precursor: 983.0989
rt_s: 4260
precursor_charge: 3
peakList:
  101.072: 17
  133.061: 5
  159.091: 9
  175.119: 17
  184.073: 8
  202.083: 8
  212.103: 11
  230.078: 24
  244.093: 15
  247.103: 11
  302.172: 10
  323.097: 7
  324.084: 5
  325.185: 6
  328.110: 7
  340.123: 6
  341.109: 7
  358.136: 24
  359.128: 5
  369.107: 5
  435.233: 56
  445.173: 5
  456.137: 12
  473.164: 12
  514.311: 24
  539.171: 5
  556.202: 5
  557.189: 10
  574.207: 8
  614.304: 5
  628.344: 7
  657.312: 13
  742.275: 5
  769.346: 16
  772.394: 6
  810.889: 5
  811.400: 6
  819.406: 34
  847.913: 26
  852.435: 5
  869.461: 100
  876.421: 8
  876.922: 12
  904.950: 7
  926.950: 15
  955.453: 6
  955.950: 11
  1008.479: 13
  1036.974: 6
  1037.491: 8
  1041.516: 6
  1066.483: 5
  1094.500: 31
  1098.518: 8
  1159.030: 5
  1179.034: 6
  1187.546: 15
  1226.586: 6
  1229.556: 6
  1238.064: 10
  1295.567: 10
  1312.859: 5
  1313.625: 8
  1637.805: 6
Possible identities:
1) NDQDTWD(cam)YTNPNLSGQGDPGSNPNKR (confidence 75%)
Neutral mass: 2946.275 Da
Fragment assignments:
  101.072 Q immonium
  159.091 W immonium
  175.119 y1
  202.083 a2
  212.103 int(NP)
  230.078 b2
  244.093 int(DQ)
  325.185 int(PNL)
  340.123 b3-18
  341.109 b3-17
  358.136 b3
  435.233 y8^2+
  456.137 b4-17
  473.164 b4
  514.311 y4
  556.202 b5-18
  557.189 b5-17
  574.207 b5
  628.344 y5
  657.312 y13^2+
  742.275 b6-18
  772.394 y7
  810.889 y16-17^2+
  819.406 y16^2+
  852.435 y8-17
  869.461 y8
  876.421 y17^2+
  876.922 y17^2+ isotope
  926.950 y18^2+
  1008.479 y19^2+
  1041.516 y10
  1094.500 y20^2+
  1179.034 y21-17^2+
  1187.546 y21^2+
  1226.586 y12
  1229.556 y22-17^2+
  1238.064 y22^2+
  1295.567 y23^2+
  1313.625 y13
  1637.805 y16

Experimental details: Organism of origin: Homo sapiens. Recorded for this sample: material: CD4+ T helper cells (TH0 culture); treatment: UV crosslinking; extract: oligo-dT RNA interactome capture eluate, RNase treated. The digestion used trypsin. Recorded with HCD fragmentation (instrument: Q Exactive HF).